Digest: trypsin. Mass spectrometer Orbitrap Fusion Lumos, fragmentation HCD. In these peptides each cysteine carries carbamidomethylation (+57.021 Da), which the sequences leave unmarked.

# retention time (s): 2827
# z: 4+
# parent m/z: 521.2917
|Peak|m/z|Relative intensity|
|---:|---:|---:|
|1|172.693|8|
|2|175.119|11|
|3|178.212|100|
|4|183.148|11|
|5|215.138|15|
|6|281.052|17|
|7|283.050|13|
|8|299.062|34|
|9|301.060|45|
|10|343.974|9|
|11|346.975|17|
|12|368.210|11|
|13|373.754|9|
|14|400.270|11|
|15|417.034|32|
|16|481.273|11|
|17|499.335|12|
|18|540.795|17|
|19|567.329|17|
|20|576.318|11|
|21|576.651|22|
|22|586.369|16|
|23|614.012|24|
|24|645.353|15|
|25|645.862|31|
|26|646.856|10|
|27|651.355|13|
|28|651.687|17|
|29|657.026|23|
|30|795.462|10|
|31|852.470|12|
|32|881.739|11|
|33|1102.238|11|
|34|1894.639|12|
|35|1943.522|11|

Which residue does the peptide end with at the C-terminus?
The residue is arginine (R).

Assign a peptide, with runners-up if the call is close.
IELHGK(+114.04)PIEVEHSVPKR, 0.99

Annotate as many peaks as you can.
175.119 -> y1 | 215.138 -> a2 | 400.270 -> y3 | 499.335 -> y4 | 540.795 -> y9 2+ | 576.318 -> y14 3+ | 576.651 -> y14 3+ isotope | 586.369 -> y5 | 614.012 -> y15 3+ | 645.862 -> y11 2+ | 657.026 -> y16 3+ | 852.470 -> y7